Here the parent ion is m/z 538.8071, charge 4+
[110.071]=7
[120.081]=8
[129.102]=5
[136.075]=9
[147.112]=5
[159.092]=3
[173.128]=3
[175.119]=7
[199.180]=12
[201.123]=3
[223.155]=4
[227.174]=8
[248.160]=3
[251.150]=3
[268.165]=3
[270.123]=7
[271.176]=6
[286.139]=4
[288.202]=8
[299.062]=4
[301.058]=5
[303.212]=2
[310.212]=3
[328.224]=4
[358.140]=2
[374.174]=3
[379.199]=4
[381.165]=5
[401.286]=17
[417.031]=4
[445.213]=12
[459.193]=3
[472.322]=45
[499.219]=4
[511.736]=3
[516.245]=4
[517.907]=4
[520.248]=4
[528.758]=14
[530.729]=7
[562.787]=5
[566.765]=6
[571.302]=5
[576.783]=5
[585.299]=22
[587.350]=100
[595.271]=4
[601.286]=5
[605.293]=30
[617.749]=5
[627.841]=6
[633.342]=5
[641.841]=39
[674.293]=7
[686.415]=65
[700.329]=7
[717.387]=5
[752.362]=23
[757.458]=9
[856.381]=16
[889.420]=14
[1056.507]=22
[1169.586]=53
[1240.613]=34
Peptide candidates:
- ILTVEKEHFANLAVDAILR - confident
Monoisotopic mass: 2151.2052 Da; Error: -2.7 ppm; Intensity explained: 46%; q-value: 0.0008; Precursor neutral mass: 2151.199 Da; Stretches of unproven order: V4-N11
What each peak is: 587.350 -> y5, 686.415 -> y6, 472.322 -> y4, 641.841 -> b11^2+, 401.286 -> y3, 199.180 -> a2, 757.458 -> y7, 227.174 -> b2, 288.202 -> y2, 120.081 -> imm F, 175.119 -> y1, 110.071 -> imm H, 271.176 -> y2-17, 286.139 -> int AVD, 328.224 -> b3, 201.123 -> int TV, 310.212 -> b3-18, 173.128 -> int TV-28

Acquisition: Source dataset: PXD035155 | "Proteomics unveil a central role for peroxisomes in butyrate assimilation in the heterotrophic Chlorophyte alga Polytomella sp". The sample was taken from Polytomella sp. SAG 198.80. The sample: strain: SAG 198.80; material: cells; medium: HBP medium with butyrate (1 gC/L); time: exponential growth phase. Protease for the digest: trypsin. The experiment used Q Exactive HF as its mass spectrometer.